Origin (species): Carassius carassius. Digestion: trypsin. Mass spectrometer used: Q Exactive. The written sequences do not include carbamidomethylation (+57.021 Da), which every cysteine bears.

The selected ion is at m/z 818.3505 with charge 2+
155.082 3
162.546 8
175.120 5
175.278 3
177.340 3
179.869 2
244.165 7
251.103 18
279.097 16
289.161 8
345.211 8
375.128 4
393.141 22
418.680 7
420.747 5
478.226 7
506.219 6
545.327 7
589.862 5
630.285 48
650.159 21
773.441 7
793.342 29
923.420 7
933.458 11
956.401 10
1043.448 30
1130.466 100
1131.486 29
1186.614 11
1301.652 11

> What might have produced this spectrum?
DYNLSSYYPEDNR
Posterior probability: 99%

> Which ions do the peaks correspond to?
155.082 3 ?
162.546 8 ?
175.120 5 y1
175.278 3 ?
177.340 3 ?
179.869 2 ?
244.165 7 ?
251.103 18 a2
279.097 16 b2
289.161 8 y2
345.211 8 ?
375.128 4 b3-18
393.141 22 b3
418.680 7 ?
420.747 5 ?
478.226 7 a4
506.219 6 b4
545.327 7 ?
589.862 5 ?
630.285 48 y5
650.159 21 ?
773.441 7 ?
793.342 29 y6
923.420 7 ?
933.458 11 ?
956.401 10 y7
1043.448 30 y8
1130.466 100 y9
1131.486 29 ?
1186.614 11 ?
1301.652 11 ?

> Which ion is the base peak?
The ion y9 gives the peak at m/z 1130.466; it corresponds to the last 9 residues (SSYYPEDNR), charge 1+.

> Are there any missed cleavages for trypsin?
Missed sites: 0.

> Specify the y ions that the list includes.
y1, y2, y5, y6, y7, y8 and y9.